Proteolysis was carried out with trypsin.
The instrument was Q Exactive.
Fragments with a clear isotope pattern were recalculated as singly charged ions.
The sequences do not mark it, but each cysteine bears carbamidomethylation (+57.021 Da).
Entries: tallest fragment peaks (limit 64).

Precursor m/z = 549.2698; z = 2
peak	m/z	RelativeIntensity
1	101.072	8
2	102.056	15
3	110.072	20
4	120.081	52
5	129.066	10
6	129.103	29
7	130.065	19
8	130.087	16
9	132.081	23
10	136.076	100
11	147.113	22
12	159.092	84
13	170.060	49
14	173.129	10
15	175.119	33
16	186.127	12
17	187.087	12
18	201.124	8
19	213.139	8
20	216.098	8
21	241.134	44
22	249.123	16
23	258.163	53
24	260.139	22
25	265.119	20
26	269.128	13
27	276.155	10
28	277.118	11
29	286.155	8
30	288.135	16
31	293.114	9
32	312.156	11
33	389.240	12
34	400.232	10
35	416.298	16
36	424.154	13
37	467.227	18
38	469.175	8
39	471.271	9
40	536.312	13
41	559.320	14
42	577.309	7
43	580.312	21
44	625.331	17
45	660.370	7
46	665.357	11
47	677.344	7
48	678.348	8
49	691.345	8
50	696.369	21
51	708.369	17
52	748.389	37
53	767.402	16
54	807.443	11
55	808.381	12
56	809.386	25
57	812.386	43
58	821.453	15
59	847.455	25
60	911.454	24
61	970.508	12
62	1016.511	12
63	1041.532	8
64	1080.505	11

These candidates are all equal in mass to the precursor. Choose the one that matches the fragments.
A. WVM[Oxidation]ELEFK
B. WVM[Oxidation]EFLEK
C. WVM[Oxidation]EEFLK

B, namely WVM[Oxidation]EFLEK. b and y ion matches: 6 for A, 8 for B and 6 for C.

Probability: 0.99
Fragment ions: 159.092 = imm(W), 258.163 = a2, 120.081 = imm(F), 812.386 = y6, 748.389 = y6-CH4SO, 129.103 = y1-H2O, 847.455 = y7-CH4SO, 911.454 = y7, 147.113 = y1, 130.087 = y1-NH3, 102.056 = imm(E), 424.154 = M[Oxidation]EF internal, 536.312 = y4, 389.240 = y3, 665.357 = y5, 276.155 = y2, 286.155 = b2